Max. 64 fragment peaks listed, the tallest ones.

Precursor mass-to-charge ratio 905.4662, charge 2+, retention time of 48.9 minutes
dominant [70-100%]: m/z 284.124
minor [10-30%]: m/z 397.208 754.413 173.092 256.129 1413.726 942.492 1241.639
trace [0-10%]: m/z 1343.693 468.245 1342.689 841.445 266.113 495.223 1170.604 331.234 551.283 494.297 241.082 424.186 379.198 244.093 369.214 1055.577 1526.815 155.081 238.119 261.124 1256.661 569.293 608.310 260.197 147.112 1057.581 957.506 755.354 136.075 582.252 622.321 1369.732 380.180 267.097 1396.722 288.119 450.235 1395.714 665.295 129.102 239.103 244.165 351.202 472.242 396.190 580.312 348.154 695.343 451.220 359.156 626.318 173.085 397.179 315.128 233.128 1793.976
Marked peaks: 147.112 y1, 260.197 y2, 331.234 y3, 494.297 y4, 754.413 y6, 841.445 y7, 942.492 y8, 1055.577 y9, 1170.604 y10, 1241.639 y11, 1342.689 y12, 1413.726 y13, 1526.815 y14, 284.124 b2, 397.208 b3, 468.245 b4, 569.293 b5, 755.354 b7, 129.102 y1-H2O, 1395.714 y13-H2O, 266.113 b2-H2O, 267.097 b2-NH3, 379.198 b3-H2O, 380.180 b3-NH3, 450.235 b4-H2O, 451.220 b4-NH3, 551.283 b5-H2O, 622.321 b6-H2O, 256.129 a2, 369.214 a3, 155.081 AT-H2O internal, 173.092 AT internal, 233.128 PY-CO internal, 261.124 PY internal, 288.119 TAD internal, 348.154 SPY internal, 359.156 ATAD internal, 424.186 PYY internal, 495.223 PYYA internal, 608.310 PYYAL internal, 136.075 imm Y, 1343.693 y12+i, 1396.722 y13-H2O+i
Suggested sequence: [+26.0157]-EQIATADITSPYYALK
Reliability: moderate
Measured neutral mass: 1808.918 Da

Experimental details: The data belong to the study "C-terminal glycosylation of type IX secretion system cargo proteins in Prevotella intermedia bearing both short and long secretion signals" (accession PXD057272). The sample analysed here came from Prevotella intermedia ATCC 25611 = DSM 20706. Experimental condition: strain: ATCC 25611; medium: brain-heart infusion and tryptic soy broth with hemin, vitamin K and cysteine; time: 24 h growth. enzyme=trypsin. What were the spectra measured on? Orbitrap Fusion Lumos.